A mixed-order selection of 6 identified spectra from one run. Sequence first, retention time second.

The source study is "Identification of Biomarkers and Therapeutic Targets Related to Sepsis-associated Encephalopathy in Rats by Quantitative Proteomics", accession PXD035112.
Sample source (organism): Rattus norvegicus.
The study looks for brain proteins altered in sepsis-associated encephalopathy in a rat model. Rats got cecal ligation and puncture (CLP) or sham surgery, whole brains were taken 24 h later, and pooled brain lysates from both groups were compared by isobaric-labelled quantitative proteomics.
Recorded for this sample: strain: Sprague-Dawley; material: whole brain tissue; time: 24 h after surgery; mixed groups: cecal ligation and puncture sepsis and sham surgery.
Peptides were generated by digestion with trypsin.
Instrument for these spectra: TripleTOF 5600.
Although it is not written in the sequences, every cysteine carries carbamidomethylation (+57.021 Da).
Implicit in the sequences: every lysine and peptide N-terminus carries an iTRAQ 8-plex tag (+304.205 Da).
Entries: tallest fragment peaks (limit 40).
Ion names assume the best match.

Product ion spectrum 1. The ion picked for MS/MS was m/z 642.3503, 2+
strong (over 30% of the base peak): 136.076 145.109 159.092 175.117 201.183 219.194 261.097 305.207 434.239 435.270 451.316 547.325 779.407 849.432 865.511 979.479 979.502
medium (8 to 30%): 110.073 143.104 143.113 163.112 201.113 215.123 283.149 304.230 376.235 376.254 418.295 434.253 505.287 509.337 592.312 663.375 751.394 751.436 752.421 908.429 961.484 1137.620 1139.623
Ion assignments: 159.092 (immonium W), 175.117 (y1), 305.207 (intact tag), 376.254 (b1), 435.270 (y3), 505.287 (b2), 592.312 (b3), 663.375 (b4), 779.407 (y6), 849.432 (b5)
Rank 1: AESAWLFR
Match confidence: high
Elution time: 34.5 minutes

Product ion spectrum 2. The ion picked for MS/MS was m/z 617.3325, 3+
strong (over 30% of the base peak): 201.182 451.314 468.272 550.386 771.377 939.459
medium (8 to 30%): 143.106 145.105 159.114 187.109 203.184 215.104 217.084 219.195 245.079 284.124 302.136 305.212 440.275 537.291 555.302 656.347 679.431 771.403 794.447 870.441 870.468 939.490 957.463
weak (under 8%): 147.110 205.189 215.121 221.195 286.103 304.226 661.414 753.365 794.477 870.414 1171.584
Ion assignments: 305.212 (intact tag), 440.275 (a1), 451.314 (y1), 468.272 (b1), 537.291 (b2-18), 550.386 (y2), 555.302 (b2), 656.347 (b3), 661.414 (y3-18), 679.431 (y3), 753.365 (b4-18), 771.377 (b4), 794.447 (y4), 870.441 (b5), 939.459 (b6-18), 957.463 (b6), 1171.584 (b8)
Rank 1: YSTDVSVDEVK
Match confidence: very high
Elution time: 15.6 minutes

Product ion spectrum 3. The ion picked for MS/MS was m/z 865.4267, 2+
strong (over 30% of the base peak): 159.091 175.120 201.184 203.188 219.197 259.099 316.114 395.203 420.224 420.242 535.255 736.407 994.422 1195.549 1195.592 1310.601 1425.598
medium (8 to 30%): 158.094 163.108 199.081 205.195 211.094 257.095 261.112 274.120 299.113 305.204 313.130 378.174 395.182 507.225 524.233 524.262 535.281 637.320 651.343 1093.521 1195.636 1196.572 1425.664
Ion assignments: 158.094 (y1-17), 159.091 (immonium W), 175.120 (y1), 378.174 (y3-17), 395.203 (y3), 420.242 (b1), 507.225 (y4-17), 637.320 (y5), 736.407 (y6), 994.422 (b6), 1093.521 (b7), 1195.592 (y10), 1310.601 (y11)
Rank 1: DDGSWEVIEGYR
Match confidence: very high
Elution time: 32.6 minutes

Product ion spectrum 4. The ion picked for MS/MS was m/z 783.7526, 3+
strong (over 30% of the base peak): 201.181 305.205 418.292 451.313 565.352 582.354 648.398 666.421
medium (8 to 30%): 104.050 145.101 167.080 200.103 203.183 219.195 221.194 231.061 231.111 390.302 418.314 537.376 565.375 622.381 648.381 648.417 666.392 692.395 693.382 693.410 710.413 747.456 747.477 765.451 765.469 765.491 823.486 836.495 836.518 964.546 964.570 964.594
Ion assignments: 104.050 (immonium M), 200.103 (int(AQ)), 231.061 (int(DD)), 390.302 (a1), 418.292 (b1), 451.313 (y1), 537.376 (a2), 565.375 (b2), 582.354 (y2), 648.398 (b3-18), 666.421 (b3), 693.382 (y3-17), 710.413 (y3), 747.477 (b4-18), 765.491 (b4), 823.486 (y4), 836.518 (b5), 964.570 (b6)
Rank 1: IFTVAQMDDNSIQMK
Match confidence: very high
Elution time: 47.1 minutes

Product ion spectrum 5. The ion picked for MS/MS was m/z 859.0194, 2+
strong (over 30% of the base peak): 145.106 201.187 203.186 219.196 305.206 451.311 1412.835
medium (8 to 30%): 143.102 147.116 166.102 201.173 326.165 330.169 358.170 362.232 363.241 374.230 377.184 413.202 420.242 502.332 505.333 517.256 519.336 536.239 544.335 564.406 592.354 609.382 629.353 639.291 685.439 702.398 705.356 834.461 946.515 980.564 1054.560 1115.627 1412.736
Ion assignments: 451.311 (y1), 505.333 (b2), 564.406 (y2), 592.354 (b3), 702.398 (b4-18), 834.461 (b5), 980.564 (y6-17), 1054.560 (b7)
Rank 1: SLSQNYGVLK
Match confidence: very high
Elution time: 17.0 minutes

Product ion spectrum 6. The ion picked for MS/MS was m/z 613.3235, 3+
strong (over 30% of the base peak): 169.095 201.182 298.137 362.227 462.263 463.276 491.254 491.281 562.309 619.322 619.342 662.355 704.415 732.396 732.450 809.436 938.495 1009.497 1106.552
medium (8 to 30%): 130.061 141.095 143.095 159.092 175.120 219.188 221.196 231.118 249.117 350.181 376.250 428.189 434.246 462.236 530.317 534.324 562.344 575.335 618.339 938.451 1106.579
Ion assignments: 159.092 (immonium W), 175.120 (y1), 463.276 (a2), 491.281 (b2), 534.324 (a3), 562.309 (b3), 575.335 (y4), 619.342 (b4), 662.355 (y5), 809.436 (y6), 938.495 (y7), 1009.497 (y8), 1106.552 (y9)
Rank 1: GEAGIPAEFSIWTR
Match confidence: very high
Elution time: 48.9 minutes